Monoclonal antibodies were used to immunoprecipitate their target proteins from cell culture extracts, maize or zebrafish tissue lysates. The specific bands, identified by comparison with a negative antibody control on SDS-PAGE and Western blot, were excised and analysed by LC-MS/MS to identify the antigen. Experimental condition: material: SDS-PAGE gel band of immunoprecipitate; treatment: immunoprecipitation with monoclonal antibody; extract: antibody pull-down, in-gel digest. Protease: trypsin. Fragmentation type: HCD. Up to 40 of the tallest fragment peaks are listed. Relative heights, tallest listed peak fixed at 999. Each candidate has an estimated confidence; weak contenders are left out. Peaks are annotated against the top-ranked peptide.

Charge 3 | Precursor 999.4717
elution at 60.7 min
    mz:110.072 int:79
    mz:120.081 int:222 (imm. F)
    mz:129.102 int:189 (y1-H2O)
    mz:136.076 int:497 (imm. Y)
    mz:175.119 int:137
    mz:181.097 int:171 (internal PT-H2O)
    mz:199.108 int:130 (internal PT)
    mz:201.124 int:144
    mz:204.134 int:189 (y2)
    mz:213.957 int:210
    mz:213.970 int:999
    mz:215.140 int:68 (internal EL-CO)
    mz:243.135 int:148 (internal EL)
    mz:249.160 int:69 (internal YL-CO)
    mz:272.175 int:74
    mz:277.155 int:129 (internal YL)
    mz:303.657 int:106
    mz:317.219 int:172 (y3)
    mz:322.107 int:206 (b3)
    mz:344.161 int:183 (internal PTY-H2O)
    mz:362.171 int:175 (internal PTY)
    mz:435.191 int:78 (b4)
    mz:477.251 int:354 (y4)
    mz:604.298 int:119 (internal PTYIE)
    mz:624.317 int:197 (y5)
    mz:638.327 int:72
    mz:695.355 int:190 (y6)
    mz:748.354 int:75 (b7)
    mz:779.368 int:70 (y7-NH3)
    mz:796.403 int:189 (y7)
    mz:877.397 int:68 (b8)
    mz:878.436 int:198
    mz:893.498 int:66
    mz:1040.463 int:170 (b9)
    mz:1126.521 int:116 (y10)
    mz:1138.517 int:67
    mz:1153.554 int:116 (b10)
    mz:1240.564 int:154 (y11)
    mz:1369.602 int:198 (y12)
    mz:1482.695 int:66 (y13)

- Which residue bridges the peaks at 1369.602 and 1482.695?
  The difference is 113.093, which corresponds to leucine or isoleucine (L/I), residue mass 113.084.

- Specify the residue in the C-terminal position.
  Lysine (K).

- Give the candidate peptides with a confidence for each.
  SSM[Oxidation]LAELEYLPTYIENSNETAFC[Carbamidomethyl]LGK
Probability correct: 99%

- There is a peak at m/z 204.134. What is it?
  m/z 204.134 is labelled y2, which refers to the last 2 residues (GK), charge 1+.